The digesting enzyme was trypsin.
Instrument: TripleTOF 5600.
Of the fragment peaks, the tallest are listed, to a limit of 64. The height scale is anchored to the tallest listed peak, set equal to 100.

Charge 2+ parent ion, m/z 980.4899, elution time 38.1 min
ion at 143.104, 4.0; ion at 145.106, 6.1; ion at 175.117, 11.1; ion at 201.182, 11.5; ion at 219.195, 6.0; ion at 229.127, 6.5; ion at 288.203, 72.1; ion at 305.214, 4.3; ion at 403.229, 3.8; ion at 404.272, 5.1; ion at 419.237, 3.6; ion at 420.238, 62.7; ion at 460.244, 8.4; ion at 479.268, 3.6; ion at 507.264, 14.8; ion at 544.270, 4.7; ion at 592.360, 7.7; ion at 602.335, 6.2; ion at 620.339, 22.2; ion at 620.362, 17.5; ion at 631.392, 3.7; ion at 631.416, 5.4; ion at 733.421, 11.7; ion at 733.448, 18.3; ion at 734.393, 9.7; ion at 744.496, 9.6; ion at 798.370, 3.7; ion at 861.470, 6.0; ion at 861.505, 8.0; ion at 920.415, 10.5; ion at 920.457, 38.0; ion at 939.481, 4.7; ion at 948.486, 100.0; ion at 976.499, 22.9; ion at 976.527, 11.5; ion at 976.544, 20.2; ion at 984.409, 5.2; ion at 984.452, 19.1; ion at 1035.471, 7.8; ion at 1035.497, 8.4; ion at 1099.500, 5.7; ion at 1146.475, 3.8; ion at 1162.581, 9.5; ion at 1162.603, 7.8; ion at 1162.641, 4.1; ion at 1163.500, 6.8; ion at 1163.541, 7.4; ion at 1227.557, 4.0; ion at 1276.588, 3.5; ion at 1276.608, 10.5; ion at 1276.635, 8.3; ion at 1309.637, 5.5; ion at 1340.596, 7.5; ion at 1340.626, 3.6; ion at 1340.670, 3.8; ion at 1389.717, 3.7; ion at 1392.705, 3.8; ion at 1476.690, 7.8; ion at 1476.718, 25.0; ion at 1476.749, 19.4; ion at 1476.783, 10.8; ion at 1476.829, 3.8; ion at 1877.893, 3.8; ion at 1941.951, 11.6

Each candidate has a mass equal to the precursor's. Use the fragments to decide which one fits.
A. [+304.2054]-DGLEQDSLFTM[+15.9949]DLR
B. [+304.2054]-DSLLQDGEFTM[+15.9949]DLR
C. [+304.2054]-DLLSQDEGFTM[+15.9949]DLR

Final answer: B, [+304.2054]-DSLLQDGEFTM[+15.9949]DLR.

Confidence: almost certain, 99%
Ion assignments:
y1 175.117
y2 288.203
y3 403.229
y6 798.370
y8 984.452
y11 1340.626
b1 420.238
b2 507.264
b3 620.362
b4 733.448
b5 861.505
b6 976.527
b8 1162.581
b9 1309.637
y9-CH4SO 1035.471
y11-CH4SO 1276.608
b3-H2O 602.335
b10-H2O 1392.705
a2 479.268
a3 592.360
prec-CH4SO^2 948.486
whole tag 305.214